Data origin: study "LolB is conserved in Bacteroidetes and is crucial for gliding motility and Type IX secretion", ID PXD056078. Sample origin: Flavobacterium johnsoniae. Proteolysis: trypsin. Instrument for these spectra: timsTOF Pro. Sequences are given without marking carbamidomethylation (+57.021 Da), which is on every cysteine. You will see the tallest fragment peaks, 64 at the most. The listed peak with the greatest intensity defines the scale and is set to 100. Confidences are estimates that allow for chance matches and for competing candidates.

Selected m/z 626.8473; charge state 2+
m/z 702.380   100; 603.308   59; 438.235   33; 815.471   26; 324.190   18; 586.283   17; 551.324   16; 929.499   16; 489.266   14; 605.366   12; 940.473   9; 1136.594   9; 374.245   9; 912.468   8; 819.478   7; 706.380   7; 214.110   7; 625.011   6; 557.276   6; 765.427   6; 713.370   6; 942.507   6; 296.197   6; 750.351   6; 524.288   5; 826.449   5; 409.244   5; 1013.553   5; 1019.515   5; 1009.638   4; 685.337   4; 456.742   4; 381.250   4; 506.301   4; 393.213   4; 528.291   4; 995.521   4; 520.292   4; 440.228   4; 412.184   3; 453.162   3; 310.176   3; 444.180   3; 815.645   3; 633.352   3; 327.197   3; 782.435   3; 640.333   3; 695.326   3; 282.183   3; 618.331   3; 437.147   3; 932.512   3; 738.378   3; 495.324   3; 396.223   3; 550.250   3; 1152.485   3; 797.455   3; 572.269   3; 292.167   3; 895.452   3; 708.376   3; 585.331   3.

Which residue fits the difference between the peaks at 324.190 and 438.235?
Spacing 114.045 -> asparagine (N), residue mass 114.043.

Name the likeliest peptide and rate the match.
(pyro)-QLVNLVNDNIK (0.99)

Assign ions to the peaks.
374.25 = y3; 489.27 = y4; 603.31 = y5; 702.38 = y6; 815.47 = y7; 929.50 = y8; 324.19 = b3; 438.24 = b4; 551.32 = b5; 586.28 = y5-NH3; 797.46 = y7-H2O; 912.47 = y8-NH3; 456.74 = y8-NH3++; 633.35 = b6-NH3; 296.20 = a3; 618.33 = parent-NH3++

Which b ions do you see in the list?
b3, b4 and b5.

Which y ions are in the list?
y3, y4, y5, y6, y7 and y8.